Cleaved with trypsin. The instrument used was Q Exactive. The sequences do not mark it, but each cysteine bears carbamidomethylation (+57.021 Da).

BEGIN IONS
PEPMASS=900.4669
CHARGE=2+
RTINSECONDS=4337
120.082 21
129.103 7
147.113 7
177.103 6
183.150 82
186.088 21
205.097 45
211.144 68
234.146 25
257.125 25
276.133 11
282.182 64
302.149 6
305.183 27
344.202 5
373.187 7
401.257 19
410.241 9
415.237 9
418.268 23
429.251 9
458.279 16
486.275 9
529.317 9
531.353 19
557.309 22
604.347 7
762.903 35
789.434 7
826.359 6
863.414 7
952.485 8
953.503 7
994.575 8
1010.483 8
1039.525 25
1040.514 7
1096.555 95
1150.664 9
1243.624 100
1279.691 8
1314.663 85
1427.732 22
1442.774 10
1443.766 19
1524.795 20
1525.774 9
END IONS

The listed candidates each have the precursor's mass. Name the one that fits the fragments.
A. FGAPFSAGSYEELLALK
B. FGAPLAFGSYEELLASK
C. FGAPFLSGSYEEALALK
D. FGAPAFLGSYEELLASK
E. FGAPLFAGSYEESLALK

The answer is FGAPLAFGSYEELLASK, option B. Count the b and y ions that match: 7 for A, 18 for B, 7 for C, 15 for D and 14 for E.

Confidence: near certain, 99%
Explained peaks: {"1243.62": "y11", "1096.56": "y10", "1314.66": "y12", "183.15": "int(PL-CO)", "211.14": "int(PL)", "282.18": "int(APL)", "205.10": "b2", "762.90": "y14(2+)", "305.18": "y3", "234.15": "y2", "1039.53": "y9", "418.27": "y4", "557.31": "b6", "1427.73": "y13", "120.08": "imm F", "1524.80": "y14", "531.35": "y5", "458.28": "a5", "276.13": "b3", "429.25": "int(PLAF)", "529.32": "a6", "486.28": "b5", "147.11": "y1", "129.10": "y1-H2O", "789.43": "y7", "373.19": "b4", "177.10": "a2"}